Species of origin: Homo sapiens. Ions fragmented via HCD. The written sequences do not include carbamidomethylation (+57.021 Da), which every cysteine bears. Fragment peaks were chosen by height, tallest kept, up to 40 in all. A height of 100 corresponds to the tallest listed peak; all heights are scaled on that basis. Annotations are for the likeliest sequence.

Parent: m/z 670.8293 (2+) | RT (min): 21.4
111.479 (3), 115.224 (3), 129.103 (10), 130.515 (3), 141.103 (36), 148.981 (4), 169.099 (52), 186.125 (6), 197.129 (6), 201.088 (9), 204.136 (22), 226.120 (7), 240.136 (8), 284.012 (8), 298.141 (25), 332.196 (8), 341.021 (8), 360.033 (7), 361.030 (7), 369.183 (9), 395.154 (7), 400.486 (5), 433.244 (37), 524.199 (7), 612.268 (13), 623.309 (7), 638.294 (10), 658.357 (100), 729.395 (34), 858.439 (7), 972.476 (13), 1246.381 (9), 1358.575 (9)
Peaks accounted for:
| m/z | ion |
|---|---|
| 129.10 | y1-H2O+ |
| 141.10 | a2+ |
| 169.10 | b2+ |
| 186.13 | y2-H2O+ |
| 201.09 | internal AE |
| 204.14 | y2+ |
| 226.12 | internal PQ |
| 240.14 | b3+ |
| 298.14 | internal PAE |
| 332.20 | y3+ |
| 369.18 | b4+ |
| 433.24 | y4+ |
| 612.27 | b6+ |
| 658.36 | y6+ |
| 729.40 | y7+ |
| 858.44 | y8+ |
| 972.48 | y9+ |
Peptide matches:
1. APAENEAPQTQGK [0.99]
Modified residues: none
Chemical formula: C55H89N17O22
Theoretical neutral mass: 1339.6368 Da
Intensity explained: 79%
Bond coverage: 9 of 12
Taxon: Homo sapiens
Stretches of unproven order: A1-P2, P8-Q9, G12-K13